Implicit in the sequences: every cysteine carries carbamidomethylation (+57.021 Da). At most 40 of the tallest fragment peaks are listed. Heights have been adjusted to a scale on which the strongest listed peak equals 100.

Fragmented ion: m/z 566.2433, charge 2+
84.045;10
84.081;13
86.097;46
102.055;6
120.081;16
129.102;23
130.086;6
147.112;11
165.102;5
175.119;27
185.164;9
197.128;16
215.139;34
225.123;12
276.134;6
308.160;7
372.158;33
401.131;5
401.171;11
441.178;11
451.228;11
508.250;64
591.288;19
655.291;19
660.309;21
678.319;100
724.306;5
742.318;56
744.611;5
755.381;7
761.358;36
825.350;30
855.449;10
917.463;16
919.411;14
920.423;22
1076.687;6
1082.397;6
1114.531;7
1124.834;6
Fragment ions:
ion	m/z
immonium E-H2O	84.045
immonium L/I	86.097
a1	102.055
immonium F	120.081
y1	175.119
a2	215.139
b2-H2O	225.123
b3-H2O	372.158
y3	451.228
y4	508.250
y5-CH4SO	591.288
y5	655.291
y6-CH4SO	678.319
y6-H2O	724.306
y6	742.318
y7-CH4SO	825.350
Match: ELM(+15.99)SM(+15.99)GFER
Probability correct: 99%
Theoretical neutral mass: 1130.4736 Da
Error: -1.4 ppm
Explained intensity: 64%
Backbone bonds with an ion: 5 of 8
From protein: UV excision repair protein RAD23 (Rad23, A9CBJ4)
Observed mass: 1130.472 Da
Order not shown by the fragments: E1-M3, F7-E8

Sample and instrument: Sample source (organism): Schistosoma mansoni. Sample details: material: esophageal fragment of adult worm; time: adult, 45 days after mouse infection. Digest: trypsin. The spectra were recorded on Q Exactive HF.